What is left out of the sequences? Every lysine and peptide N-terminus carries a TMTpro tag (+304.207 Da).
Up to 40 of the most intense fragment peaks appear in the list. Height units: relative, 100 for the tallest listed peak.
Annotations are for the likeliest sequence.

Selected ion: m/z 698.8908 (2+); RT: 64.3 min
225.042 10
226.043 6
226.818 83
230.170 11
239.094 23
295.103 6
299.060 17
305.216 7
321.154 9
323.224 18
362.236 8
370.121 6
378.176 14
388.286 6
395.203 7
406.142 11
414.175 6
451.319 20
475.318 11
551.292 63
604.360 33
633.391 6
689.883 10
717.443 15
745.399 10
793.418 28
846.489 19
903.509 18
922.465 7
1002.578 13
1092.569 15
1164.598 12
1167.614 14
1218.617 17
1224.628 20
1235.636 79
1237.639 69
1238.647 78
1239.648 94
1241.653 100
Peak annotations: y3 +GYR 395.203; y5 +GV 551.292; y7 +LQ(deam) 793.418; y8 +E 922.465; b1 +G 362.236; b2 +L 475.318; b3 +E 604.360; b4 +L 717.443; b5 +Q(deam) 846.489; b6 +G 903.509; b7 +V 1002.578; y2-NH3 321.154; y3-NH3 378.176; precursor-H2O 2+ 689.883; whole tag 305.216
Best candidate: GLELQ(deam)GVGYR
Probability correct: 0.99
Next best: none
PTMs: deamidation on Q5
Elemental formula: C56[13C]7H102N14[15N]2O19
Precursor mass error: -0.9 ppm
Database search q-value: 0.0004
Taxon: Bdellovibrio bacteriovorus

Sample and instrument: The peptides result from digestion with trypsin. Recorded on Orbitrap Fusion Lumos.